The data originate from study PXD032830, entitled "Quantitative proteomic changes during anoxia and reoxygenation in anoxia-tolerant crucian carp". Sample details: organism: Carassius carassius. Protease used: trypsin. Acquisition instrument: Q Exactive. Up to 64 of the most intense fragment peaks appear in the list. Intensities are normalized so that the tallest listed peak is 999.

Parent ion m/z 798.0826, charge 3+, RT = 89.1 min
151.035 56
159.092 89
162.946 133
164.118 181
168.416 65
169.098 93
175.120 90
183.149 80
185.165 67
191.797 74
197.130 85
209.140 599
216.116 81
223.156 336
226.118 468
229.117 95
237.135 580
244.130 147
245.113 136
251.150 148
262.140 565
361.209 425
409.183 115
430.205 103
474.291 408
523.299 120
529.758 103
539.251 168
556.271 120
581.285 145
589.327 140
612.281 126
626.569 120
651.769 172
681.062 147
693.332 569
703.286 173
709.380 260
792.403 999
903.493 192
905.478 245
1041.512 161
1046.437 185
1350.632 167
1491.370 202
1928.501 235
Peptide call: HVGDLGNVIADKDGVAEIDIVDK
Confidence: 0.90
Mods: none
Calculated monoisotopic mass: 2391.2282 Da
Precursor mass error: -0.9 ppm
Cleavages seen: 9 of 22
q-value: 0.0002
Neutral mass: 2391.226 Da
Stretches of unproven order: H1-V2, G3-D4, L5-N7, A10-I18, D22-K23
Explained peaks:
- a2, 209.140
- internal DL, 229.117
- b2, 237.135
- y2-H2O, 244.130
- y2-NH3, 245.113
- y2, 262.140
- y3, 361.209
- b4, 409.183
- y4, 474.291
- y5, 589.327
- b7, 693.332
- b8, 792.403
- b9, 905.478